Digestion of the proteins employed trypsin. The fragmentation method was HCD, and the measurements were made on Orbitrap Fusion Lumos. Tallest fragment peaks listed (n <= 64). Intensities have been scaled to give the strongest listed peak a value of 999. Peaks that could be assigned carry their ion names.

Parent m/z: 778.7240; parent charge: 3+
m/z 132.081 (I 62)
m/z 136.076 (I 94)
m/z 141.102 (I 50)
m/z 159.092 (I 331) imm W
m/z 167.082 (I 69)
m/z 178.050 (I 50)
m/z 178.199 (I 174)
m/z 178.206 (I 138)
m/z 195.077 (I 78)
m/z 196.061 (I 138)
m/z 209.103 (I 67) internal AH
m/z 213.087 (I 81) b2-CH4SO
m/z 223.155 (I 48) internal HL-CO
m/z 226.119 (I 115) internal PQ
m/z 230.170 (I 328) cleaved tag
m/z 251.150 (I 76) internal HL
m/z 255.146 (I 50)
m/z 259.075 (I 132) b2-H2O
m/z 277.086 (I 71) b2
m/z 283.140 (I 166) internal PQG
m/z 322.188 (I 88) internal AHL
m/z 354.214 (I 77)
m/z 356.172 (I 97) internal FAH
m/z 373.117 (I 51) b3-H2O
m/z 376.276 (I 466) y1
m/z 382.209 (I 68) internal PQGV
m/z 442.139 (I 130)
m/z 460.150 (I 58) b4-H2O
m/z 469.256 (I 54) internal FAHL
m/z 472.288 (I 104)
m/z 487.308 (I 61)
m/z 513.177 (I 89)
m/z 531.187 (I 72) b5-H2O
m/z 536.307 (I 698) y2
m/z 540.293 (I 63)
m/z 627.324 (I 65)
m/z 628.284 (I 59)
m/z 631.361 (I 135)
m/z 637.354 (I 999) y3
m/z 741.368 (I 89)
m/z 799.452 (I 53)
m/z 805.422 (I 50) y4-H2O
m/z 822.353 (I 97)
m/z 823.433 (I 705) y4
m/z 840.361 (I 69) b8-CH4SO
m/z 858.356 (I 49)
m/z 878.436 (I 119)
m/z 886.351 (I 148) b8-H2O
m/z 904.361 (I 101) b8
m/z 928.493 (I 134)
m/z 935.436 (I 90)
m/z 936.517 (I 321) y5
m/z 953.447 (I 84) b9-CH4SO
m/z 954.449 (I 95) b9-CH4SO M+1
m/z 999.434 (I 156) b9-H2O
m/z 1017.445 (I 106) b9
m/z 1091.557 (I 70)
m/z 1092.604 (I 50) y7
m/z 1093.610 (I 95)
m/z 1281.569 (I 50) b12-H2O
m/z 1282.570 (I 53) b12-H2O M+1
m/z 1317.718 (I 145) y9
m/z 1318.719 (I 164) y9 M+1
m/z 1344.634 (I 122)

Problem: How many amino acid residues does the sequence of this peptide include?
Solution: Number of residues: 18.

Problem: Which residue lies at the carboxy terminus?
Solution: The residue is lysine (K).

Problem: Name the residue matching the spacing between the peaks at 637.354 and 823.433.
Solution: Taking the difference yields 186.079, in agreement with tryptophan (W), residue mass 186.079.

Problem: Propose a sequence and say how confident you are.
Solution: EM(ox)NSAFAHLPQGVLWTC(cam)K(tmt), almost certain, 99%